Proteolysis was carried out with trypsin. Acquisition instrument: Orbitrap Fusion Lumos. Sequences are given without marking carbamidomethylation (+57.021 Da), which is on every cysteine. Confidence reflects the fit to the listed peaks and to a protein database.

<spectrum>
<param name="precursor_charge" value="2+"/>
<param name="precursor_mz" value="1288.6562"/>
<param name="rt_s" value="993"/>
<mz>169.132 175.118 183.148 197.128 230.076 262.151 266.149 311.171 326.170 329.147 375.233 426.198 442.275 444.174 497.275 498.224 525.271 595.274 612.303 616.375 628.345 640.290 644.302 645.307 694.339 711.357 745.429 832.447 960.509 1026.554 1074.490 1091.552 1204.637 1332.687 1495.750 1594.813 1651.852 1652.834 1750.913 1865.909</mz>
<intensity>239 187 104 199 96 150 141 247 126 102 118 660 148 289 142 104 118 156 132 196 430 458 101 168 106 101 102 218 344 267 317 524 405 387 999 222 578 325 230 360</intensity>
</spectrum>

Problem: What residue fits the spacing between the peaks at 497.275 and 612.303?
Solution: Gap of 115.028 observed, consistent with residue mass 115.027 for aspartate (D).

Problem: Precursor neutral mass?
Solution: A neutral mass of 2575.298 Da follows from (m/z − 1.00728) × 2.

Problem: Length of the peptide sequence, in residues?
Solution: The peptide is 23 residues long.

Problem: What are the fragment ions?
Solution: 169.132 is int PV-CO; 175.118 is y1+; 197.128 is int PV; 230.076 is int ND; 262.151 is y2+; 266.149 is b3-H2O+; 311.171 is int PVN; 329.147 is int VND; 375.233 is y3+; 426.198 is int PVND; 444.174 is int NDVD; 497.275 is b5+; 595.274 is b6-NH3+; 612.303 is b6+; 616.375 is y5+; 640.290 is int PVNDVD; 694.339 is b7-NH3+; 711.357 is b7+; 745.429 is y6+; 832.447 is y7+; 960.509 is y8+; 1091.552 is y9+; 1204.637 is y10+; 1332.687 is y11+; 1495.750 is y12+; 1594.813 is y13+; 1651.852 is y14+; 1750.913 is y15+; 1865.909 is y16+

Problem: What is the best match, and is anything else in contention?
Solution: VSPVNDVDVGVYQLMQSEQLLSR
Assignment confidence: 99%

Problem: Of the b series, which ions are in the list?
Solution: b5, b6 and b7.

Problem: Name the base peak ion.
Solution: The peak at m/z 1495.750 comes from y12+, that is, the last 12 residues (YQLMQSEQLLSR), charge 1+.

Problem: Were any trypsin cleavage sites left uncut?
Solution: Zero.

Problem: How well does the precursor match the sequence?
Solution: Referenced to the computed m/z of 1288.6549, the error is +1.0 ppm.